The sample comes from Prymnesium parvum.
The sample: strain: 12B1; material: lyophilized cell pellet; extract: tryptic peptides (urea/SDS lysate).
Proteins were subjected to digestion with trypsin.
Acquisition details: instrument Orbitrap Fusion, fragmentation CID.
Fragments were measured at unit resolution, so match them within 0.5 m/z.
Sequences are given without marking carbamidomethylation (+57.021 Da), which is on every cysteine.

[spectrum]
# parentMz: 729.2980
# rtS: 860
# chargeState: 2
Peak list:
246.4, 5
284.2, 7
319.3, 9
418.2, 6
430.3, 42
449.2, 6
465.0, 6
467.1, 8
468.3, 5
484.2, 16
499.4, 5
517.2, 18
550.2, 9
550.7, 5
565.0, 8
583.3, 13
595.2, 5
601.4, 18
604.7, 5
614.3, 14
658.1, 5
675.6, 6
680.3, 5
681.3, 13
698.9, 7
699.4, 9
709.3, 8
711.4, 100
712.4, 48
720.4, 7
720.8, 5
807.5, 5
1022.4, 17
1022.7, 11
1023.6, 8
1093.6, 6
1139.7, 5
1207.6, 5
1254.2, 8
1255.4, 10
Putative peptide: YSGGASQEQCADGK
Posterior probability: 0.90
Mods: only the fixed ones; Precursor error: -5.1 ppm; Explained intensity: 14%; Backbone bonds with an ion: 6 of 13; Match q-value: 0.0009; Protein match: Sulfotransferase domain-containing protein (AB1Y20_008807, A0AB34ISA1)
Identified fragments:
m/z 319.3: y3
m/z 550.2: y5
m/z 807.5: y7
m/z 1022.4: y9
m/z 1093.6: y10
m/z 1207.6: y12
m/z 1139.7: b11
m/z 418.2: b5-18
m/z 720.4: prec-18^2